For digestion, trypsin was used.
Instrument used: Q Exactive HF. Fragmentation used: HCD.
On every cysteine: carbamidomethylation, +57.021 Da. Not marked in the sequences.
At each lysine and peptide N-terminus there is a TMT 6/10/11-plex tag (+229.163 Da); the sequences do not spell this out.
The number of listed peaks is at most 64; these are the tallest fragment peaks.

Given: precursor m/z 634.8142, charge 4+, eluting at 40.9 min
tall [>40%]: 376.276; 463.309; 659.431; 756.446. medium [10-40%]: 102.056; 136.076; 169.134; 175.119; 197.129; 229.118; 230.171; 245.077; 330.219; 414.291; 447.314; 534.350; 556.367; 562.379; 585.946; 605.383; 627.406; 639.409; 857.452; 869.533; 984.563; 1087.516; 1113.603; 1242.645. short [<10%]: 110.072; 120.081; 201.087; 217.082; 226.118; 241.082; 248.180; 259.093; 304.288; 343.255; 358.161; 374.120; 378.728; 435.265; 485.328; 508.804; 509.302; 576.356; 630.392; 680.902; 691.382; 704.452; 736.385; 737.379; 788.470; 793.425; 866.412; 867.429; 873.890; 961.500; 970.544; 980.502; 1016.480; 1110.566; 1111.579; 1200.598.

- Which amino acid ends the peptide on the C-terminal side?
  Lysine, symbol K.

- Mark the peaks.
  376.28 [y1+ +K], 447.31 [y2+ +A], 576.36 [y3+ +E], 736.39 [y4+ +C], 961.50 [y6+ +PQ], 343.26 [b1+ +I], 414.29 [b2+ +A], 639.41 [b4+ +PQ], 102.06 [E immonium], 120.08 [F immonium], 136.08 [Y immonium], 230.17 [whole tag]

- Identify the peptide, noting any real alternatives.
  IAPQYYDM(ox)SNFPQCEAK
P(correct): 0.99
Runners-up: none in contention

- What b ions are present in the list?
  b1, b2 and b4.

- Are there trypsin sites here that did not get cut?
  The peptide contains none.

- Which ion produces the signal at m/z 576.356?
  m/z 576.356 is identified as y3+, representing the last 3 residues (EAK), charge 1+.

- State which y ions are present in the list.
  y1, y2, y3, y4 and y6.